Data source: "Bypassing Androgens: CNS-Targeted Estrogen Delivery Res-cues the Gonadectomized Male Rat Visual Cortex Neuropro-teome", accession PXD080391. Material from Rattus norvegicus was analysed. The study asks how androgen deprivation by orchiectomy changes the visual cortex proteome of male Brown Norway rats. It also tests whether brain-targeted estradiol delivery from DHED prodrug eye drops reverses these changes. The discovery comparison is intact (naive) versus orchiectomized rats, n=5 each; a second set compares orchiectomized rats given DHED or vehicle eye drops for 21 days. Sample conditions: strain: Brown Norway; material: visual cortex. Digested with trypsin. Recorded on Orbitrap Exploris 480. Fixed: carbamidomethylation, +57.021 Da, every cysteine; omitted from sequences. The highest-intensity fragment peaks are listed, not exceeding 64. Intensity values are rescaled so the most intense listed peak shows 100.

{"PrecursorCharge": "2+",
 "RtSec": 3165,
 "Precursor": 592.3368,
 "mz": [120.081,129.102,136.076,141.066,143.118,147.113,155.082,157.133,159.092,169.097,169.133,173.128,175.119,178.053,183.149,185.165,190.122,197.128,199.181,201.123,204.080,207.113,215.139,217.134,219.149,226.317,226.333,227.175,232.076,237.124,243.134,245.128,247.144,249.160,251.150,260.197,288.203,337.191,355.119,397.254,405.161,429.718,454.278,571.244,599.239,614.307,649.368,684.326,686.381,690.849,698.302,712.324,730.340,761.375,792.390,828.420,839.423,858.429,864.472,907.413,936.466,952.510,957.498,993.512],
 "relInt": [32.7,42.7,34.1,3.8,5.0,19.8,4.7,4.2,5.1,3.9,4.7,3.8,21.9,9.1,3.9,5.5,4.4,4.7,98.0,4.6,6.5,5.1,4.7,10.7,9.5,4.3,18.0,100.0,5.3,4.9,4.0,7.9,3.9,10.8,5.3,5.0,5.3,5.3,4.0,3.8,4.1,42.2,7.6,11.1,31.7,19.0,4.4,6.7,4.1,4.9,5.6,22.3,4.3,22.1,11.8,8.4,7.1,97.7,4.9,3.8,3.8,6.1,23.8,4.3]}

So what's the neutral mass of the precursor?
First m/z − 1.00728, then × 2: 1182.659 Da.

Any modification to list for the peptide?
The answer is no.

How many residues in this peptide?
Length: 10 residues.

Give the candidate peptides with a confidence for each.
  LIVPFCGHIK, probability 99%

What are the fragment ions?
imm F (120.081) | y1-18 (129.102) | y1 (147.113) | internal-VP-28 (169.133) | internal-VP (197.128) | a2 (199.181) | internal-PF-28 (217.134) | b2 (227.175) | internal-PF (245.128) | internal-HI (251.150) | y2 (260.197) | internal-CGH (355.119) | y3 (397.254) | internal-PFC (405.161) | y7(2+) (429.718) | y4 (454.278) | internal-PFCGH (599.239) | y5 (614.307) | internal-PFCGHI (712.324) | y6 (761.375) | y7 (858.429) | y8 (957.498)

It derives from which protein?
Galectin (Lgalsl, B4F7A3), residues 208 to 217.

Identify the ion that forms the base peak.
Peak at m/z 227.175, assigned b2: the first 2 residues (LI), charge 1+.